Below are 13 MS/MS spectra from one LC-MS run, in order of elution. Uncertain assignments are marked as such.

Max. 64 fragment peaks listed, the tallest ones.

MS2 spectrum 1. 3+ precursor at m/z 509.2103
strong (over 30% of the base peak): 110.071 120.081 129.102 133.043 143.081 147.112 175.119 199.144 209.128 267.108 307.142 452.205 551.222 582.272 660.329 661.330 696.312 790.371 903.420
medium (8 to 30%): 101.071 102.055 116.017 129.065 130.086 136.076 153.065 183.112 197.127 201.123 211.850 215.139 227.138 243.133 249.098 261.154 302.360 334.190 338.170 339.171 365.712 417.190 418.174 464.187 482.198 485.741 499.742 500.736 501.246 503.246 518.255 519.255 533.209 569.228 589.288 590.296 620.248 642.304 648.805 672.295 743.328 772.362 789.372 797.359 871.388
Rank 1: EHSAGSC[Carbamidomethyl]TNFQC[Carbamidomethyl]K
How sure: 0.99
Assigned peaks:
mz,ion
147.11,y1
307.14,y2
582.27,y4
696.31,y5
797.36,y6
551.22,y9^2
267.11,b2
482.20,b5
569.23,b6
129.10,y1-H2O
130.09,y1-NH3
417.19,y3-H2O
418.17,y3-NH3
249.10,b2-H2O
464.19,b5-H2O
102.06,a1
101.07,immonium Q
110.07,immonium H
120.08,immonium F
133.04,immonium C(cam)

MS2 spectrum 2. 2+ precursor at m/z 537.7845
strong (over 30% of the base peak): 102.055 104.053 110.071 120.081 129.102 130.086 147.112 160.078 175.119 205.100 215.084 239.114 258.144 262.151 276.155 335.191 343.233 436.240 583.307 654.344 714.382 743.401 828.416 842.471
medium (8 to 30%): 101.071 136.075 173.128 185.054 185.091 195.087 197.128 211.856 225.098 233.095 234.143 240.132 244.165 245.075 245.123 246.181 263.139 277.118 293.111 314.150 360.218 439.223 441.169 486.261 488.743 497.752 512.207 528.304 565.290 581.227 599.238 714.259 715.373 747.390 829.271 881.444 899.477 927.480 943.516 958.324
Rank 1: MTVSQGQPVK
How sure: 0.98
Assigned peaks:
mz,ion
147.11,y1
246.18,y2
343.23,y3
743.40,y7
842.47,y8
943.52,y9
233.10,b2
129.10,y1-H2O
130.09,y1-NH3
215.08,b2-H2O
314.15,b3-H2O
205.10,a2
101.07,immonium Q
104.05,immonium M

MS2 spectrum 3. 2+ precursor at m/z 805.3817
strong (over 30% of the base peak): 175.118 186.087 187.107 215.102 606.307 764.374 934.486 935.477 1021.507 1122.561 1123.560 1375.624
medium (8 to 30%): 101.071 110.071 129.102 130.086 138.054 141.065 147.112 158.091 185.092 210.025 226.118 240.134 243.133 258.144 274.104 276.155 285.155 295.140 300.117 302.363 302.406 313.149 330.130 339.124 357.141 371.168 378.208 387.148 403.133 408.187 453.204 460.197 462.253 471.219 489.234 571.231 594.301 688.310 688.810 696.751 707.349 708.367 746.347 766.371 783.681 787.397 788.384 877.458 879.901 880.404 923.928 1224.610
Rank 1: no confident match

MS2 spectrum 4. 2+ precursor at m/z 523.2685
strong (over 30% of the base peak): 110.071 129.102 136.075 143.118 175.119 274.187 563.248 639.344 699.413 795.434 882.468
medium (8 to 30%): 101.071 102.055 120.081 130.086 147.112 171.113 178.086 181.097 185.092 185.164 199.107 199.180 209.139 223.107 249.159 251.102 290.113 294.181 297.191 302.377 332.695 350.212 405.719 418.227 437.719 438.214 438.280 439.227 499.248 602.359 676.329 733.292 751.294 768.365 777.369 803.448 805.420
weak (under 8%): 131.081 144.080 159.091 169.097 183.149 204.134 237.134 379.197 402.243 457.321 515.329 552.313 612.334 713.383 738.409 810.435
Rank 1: YSGVSLYTR
How sure: 0.98
Assigned peaks:
mz,ion
175.12,y1
439.23,y3
552.31,y4
639.34,y5
738.41,y6
795.43,y7
882.47,y8
251.10,b2
290.11,b3-H2O
223.11,a2
136.08,immonium Y

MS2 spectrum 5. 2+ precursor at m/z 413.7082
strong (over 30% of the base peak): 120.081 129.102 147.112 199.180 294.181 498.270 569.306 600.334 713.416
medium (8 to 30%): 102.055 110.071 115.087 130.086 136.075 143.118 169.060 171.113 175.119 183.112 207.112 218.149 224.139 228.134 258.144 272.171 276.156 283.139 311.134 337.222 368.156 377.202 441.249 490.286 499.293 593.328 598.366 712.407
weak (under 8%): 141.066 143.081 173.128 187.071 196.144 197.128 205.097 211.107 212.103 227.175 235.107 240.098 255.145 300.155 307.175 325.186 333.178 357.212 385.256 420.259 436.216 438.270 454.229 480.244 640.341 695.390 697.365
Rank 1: EGAAGFFK
How sure: 0.98
Assigned peaks:
mz,ion
147.11,y1
294.18,y2
441.25,y3
498.27,y4
569.31,y5
640.34,y6
697.37,y7
187.07,b2
129.10,y1-H2O
130.09,y1-NH3
169.06,b2-H2O
240.10,b3-H2O
311.13,b4-H2O
368.16,b5-H2O
102.06,a1
120.08,immonium F

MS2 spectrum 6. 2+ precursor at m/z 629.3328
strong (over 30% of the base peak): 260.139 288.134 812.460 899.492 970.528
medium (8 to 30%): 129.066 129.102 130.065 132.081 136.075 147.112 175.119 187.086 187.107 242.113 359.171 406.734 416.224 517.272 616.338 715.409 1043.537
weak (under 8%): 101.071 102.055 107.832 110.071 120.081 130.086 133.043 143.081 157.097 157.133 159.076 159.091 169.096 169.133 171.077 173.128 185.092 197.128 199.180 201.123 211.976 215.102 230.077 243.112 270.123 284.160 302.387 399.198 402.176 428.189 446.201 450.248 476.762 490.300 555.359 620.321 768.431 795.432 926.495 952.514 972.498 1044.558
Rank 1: TWASPVVTPGSR
How sure: 0.99
Assigned peaks:
mz,ion
175.12,y1
416.22,y4
517.27,y5
616.34,y6
715.41,y7
812.46,y8
406.73,y8^2
899.49,y9
450.25,y9^2
970.53,y10
288.13,b2
359.17,b3
446.20,b4
399.20,y4-NH3
795.43,y8-NH3
952.51,y10-H2O
476.76,y10-H2O^2
270.12,b2-H2O
428.19,b4-H2O
260.14,a2
620.32,prec-H2O^2
157.10,internal-SP-CO
159.08,internal-AS
169.13,internal-PV-CO
173.13,internal-VT-CO
185.09,internal-SP
197.13,internal-PV
201.12,internal-VT
242.11,internal-PGS
284.16,internal-SPV
159.09,immonium W
243.11,internal-PGS+i

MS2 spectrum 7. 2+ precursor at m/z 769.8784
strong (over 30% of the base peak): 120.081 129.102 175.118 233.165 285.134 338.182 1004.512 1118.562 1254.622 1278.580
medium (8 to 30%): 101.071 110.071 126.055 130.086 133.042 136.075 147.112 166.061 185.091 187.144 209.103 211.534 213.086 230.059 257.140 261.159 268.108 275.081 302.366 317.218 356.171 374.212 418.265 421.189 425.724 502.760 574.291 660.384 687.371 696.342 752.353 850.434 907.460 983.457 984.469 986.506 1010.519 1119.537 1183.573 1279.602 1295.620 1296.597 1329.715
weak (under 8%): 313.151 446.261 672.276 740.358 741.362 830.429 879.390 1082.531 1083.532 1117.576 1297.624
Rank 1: FIC[Carbamidomethyl]NPGYIAEGAAR
How sure: 0.95
Assigned peaks:
mz,ion
175.12,y1
374.21,y4
574.29,y6
687.37,y7
850.43,y8
425.72,y8^2
907.46,y9
1004.51,y10
502.76,y10^2
1118.56,y11
1278.58,y12
696.34,y13^2
261.16,b2
421.19,b3
986.51,y10-H2O
672.28,b6-NH3
233.17,a2
120.08,immonium F
133.04,immonium C(cam)
136.08,immonium Y
1279.60,y12+i

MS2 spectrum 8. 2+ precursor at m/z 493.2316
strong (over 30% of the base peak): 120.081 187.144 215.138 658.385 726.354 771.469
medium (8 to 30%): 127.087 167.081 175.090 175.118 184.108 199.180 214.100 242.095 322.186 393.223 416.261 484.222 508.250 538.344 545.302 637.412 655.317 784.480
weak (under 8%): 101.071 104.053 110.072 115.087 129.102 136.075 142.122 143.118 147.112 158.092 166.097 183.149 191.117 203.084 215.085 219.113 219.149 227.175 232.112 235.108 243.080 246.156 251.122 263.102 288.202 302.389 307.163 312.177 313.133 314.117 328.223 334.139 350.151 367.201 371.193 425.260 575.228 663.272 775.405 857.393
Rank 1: QMAFDFAR
How sure: 0.98
Assigned peaks:
mz,ion
175.12,y1
246.16,y2
393.22,y3
508.25,y4
655.32,y5
726.35,y6
857.39,y7
158.09,y1-NH3
242.10,b2-H2O
243.08,b2-NH3
313.13,b3-H2O
314.12,b3-NH3
575.23,b5-H2O
101.07,a1
232.11,a2
484.22,prec-H2O^2
334.14,internal-AFD
104.05,immonium M
120.08,immonium F
Further peaks fit a co-eluting peptide: AMFVLLHR, charge 2, m/z 493.78; its peaks: b2 203.08, y2 312.18, b3 350.15, y3 425.26, y4 538.34, y5 637.41, y6 784.48

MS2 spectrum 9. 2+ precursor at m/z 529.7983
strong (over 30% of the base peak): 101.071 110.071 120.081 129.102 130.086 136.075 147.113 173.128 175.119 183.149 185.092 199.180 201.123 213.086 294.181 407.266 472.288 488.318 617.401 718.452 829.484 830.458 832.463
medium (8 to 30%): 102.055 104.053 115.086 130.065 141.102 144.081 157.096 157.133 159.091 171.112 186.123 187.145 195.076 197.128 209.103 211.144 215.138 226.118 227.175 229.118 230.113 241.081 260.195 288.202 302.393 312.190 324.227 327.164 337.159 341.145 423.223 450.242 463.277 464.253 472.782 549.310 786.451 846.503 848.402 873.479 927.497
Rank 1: DPQTPLIFK
How sure: 0.95
Assigned peaks:
mz,ion
147.11,y1
294.18,y2
407.27,y3
617.40,y5
718.45,y6
846.50,y7
472.29,y8^2
213.09,b2
341.15,b3
129.10,y1-H2O
130.09,y1-NH3
829.48,y7-NH3
463.28,y8-H2O^2
195.08,b2-H2O
185.09,a2
312.19,internal-TPL
324.23,internal-PLI
327.16,internal-PQT
101.07,immonium Q
120.08,immonium F
472.78,y8^2+i

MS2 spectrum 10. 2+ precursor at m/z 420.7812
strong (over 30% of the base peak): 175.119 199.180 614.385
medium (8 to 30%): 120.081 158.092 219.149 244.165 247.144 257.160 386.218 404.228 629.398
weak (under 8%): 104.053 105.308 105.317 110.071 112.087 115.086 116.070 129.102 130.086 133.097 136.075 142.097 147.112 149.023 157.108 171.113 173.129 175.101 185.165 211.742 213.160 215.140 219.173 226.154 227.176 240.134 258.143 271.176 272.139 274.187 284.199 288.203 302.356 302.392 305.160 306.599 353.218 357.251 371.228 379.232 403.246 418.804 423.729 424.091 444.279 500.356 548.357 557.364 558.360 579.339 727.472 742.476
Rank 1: LIGISLPK
How sure: 0.98
Assigned peaks:
mz,ion
147.11,y1
244.17,y2
357.25,y3
444.28,y4
557.36,y5
614.39,y6
727.47,y7
227.18,b2
284.20,b3
129.10,y1-H2O
130.09,y1-NH3
226.15,y2-H2O
199.18,a2
240.13,internal-GIS-H2O
258.14,internal-GIS
371.23,internal-IGIS

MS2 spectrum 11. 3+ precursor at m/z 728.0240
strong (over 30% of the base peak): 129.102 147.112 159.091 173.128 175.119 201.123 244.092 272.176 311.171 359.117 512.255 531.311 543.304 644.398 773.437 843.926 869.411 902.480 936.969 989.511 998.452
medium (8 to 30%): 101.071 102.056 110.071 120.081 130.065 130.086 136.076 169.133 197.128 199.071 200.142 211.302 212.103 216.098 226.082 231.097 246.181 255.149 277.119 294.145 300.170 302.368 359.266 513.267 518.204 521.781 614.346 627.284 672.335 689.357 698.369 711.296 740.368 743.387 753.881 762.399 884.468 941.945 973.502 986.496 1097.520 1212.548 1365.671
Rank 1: unassigned

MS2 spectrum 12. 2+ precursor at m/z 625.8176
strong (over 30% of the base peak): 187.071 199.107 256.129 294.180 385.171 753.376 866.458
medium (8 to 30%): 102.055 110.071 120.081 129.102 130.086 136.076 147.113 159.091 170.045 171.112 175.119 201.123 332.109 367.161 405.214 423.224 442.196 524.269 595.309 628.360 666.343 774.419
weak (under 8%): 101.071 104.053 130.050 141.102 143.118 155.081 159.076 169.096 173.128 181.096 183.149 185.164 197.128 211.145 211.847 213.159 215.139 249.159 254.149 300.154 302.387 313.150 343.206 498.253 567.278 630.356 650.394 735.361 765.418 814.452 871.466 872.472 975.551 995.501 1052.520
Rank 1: unknown

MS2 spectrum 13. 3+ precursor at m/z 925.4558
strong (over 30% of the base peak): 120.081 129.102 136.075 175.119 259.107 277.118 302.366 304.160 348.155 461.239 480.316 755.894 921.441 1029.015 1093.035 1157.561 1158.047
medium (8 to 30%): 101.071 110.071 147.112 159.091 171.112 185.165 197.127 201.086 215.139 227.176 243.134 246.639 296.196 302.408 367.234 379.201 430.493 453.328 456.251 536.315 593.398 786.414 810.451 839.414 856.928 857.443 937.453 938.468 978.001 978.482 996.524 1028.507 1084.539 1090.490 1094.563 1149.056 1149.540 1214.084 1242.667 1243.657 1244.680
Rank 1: [Acetyl]-SFALEETLESDWVAVRPHVFDER
How sure: 0.99
Assigned peaks:
mz,ion
175.12,y1
304.16,y2
755.89,y12^2
856.93,y14^2
921.44,y15^2
978.00,y16^2
1028.51,y17^2
1093.04,y18^2
1157.56,y19^2
1214.08,y20^2
277.12,b2
348.16,b3
461.24,b4
1149.54,b10
938.47,b16^2
1084.54,y18-NH3^2
1149.06,y19-NH3^2
259.11,b2-H2O
978.48,b17-NH3^2
171.11,internal-VA
197.13,internal-TL-H2O
215.14,internal-TL
243.13,internal-LE
110.07,immonium H
120.08,immonium F
159.09,immonium W
857.44,y14^2+i
1029.02,y17^2+i
1158.05,y19^2+i
Further peaks fit a co-eluting peptide: APVVLIPQSPVSQNVFVADFGLITMK, charge 3, m/z 924.18; its peaks: y1 147.11, b4 367.23, y3 379.20, b5 480.32, b6 593.40

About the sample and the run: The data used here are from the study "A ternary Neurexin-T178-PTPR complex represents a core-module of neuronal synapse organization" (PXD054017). The study covers Mus musculus and Rattus norvegicus. Conditions of this sample: material: brain membrane fraction; treatment: none (input membranes); method: Q Exactive HF-X, HCD top25. Protein digestion was performed with trypsin. Ion dissociation was performed by HCD.